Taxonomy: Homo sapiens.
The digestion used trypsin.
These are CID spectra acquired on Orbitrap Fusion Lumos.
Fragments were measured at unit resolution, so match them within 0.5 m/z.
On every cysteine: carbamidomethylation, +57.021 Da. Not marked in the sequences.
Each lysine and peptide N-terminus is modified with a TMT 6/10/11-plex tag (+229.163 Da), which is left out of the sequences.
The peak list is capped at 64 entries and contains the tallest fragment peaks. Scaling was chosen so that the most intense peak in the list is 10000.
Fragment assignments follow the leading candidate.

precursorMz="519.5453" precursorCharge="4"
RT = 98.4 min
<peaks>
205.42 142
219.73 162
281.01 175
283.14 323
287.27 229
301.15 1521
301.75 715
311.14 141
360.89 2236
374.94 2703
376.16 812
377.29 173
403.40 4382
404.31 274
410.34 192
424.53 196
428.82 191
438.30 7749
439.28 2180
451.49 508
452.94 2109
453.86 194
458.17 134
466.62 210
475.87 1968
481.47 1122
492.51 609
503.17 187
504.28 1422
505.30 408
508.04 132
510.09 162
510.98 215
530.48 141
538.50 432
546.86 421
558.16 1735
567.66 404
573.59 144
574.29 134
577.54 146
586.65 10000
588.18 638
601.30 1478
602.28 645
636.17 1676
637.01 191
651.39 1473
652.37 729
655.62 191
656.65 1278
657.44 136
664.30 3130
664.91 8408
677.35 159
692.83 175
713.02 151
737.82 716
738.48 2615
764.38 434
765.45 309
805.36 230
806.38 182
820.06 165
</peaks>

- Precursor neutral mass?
  From (m/z − 1.00728) × 4 we get 2074.152 Da.

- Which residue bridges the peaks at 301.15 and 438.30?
  The peaks are 137.15 apart, matching histidine (H) with residue mass 137.06.

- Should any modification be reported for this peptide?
  No modification to report.

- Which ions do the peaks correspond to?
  {"301.15": "b1", "374.94": "b4 2+", "403.40": "b5 2+", "438.30": "b2", "439.28": "b2 M+1", "451.49": "y5 2+", "452.94": "b6 2+", "475.87": "b12 3+", "481.47": "b7 2+", "504.28": "y2", "505.30": "y2 M+1", "538.50": "b9 2+", "558.16": "y8 2+", "586.65": "y9 2+", "601.30": "b3", "602.28": "b3 M+1", "636.17": "y10 2+", "651.39": "y3", "652.37": "y3 M+1", "656.65": "b11 2+", "664.30": "y11 2+", "737.82": "y12 2+", "764.38": "y4", "805.36": "b5"}

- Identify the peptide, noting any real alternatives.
  AHYFGVGGGVHLFQK [firm]

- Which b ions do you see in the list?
  b1, b2, b3, b4, b5, b6, b7, b9, b11 and b12.

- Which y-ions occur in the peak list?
  y2, y3, y4, y5, y8, y9, y10, y11 and y12.

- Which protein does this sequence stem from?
  Histidine protein methyltransferase 1 homolog (METTL18, O95568), residues 325 to 339.